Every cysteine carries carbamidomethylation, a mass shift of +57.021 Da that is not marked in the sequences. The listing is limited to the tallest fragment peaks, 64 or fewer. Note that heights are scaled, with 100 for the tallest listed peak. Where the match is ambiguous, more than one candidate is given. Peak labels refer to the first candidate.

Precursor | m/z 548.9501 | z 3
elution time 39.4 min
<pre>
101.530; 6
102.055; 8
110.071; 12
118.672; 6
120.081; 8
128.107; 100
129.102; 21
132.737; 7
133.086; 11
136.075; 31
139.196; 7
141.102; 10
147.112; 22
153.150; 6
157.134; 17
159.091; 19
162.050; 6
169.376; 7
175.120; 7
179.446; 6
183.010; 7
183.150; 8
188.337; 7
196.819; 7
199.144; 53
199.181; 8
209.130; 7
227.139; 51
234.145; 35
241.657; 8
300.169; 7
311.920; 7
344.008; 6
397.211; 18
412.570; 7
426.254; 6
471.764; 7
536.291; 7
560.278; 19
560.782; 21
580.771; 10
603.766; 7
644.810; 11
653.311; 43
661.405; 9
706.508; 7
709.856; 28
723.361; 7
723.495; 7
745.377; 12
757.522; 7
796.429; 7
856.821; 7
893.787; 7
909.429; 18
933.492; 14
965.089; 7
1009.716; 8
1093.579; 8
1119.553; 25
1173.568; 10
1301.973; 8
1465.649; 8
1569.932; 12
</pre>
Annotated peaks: 147.112 [y1+ +K]; 234.145 [y2+ +S]; 397.211 [y3+ +Y]; 796.429 [y7+]; 933.492 [y8+ +H]; 1119.553 [y10+ +GE]; 560.278 [y10++]; 653.311 [y11++ +W]; 709.856 [y12++ +L]; 745.377 [y13++ +A]; 227.139 [b2+ +[Acetyl]-LA]; 129.102 [y1-H2O+]; 644.810 [y11-NH3++]; 209.130 [b2-H2O+]; 128.107 [a1+]; 199.144 [a2+]; 300.169 [internal LW]; 102.055 [immonium E]; 110.071 [immonium H]; 136.075 [immonium Y]; 159.091 [immonium W]; 560.782 [y10++ isotope]
Proposed sequence: [Acetyl]-LALWGEHTGQLYSK, probability 0.99
Molecular formula: C76H113N19O22; Precursor error: -1.4 ppm; Share of listed intensity explained: 63%; Bond coverage: 9 of 13; Taxon: Homo sapiens; Measured neutral mass: 1643.828 Da

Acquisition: The sample material stems from Homo sapiens. Proteins were cut into peptides with trypsin. MS2 fragmentation method: HCD.